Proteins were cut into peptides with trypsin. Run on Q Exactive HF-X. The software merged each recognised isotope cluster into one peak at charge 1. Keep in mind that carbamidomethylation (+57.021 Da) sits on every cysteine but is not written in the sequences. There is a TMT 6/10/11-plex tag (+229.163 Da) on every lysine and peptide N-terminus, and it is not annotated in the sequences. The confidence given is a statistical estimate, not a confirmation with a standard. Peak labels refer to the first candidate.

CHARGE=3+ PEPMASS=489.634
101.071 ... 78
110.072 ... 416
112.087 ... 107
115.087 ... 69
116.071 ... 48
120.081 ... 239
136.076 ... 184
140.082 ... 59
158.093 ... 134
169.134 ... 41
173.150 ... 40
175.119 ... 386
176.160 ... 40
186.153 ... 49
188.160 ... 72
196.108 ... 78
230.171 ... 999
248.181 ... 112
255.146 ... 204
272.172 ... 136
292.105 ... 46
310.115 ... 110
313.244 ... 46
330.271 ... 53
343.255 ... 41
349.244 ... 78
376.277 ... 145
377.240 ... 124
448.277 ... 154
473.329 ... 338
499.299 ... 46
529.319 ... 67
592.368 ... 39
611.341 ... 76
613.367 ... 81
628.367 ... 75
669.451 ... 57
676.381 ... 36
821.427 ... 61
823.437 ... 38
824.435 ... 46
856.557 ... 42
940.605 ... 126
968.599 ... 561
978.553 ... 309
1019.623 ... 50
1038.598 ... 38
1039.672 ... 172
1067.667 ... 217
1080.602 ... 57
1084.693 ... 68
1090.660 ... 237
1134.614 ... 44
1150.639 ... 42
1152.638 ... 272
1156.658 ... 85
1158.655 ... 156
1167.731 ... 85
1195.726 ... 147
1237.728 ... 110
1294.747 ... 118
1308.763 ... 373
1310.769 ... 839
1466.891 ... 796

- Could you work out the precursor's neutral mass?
  1465.880 Da [(m/z − 1.00728) × 3].

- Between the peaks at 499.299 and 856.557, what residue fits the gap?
  Observed 357.258, residue mass 357.258, matched to lysine (K) with a TMT 6/10/11-plex tag.

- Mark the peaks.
  230.171,intact tag
1466.891,precursor
968.599,b4
175.119,y1
120.081,Imm-F
1090.660,y7
1067.667,b5
255.146,y2-17
136.076,Imm-Y
1039.672,a5
448.277,b2
1195.726,b6
272.172,y2
158.093,y1-17
940.605,a4
377.240,b1
112.087,Imm-R-17
1167.731,a6
101.071,Imm-Q
349.244,a1
611.341,b3
1019.623,y6
499.299,y4
856.557,y5
592.368,AYK internal

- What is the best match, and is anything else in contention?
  {"FAYKVQPR": 0.99}

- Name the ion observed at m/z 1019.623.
  The annotation at m/z 1019.623 is y6, which stands for the last 6 residues (YKVQPR), charge 1+.

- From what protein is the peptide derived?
  Mitochondrial pyruvate carrier 1 (MPC1, Q9Y5U8), residues 69 to 76.

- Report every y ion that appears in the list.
  y1, y2, y4, y5, y6 and y7.

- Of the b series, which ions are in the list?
  b1, b2, b3, b4, b5 and b6.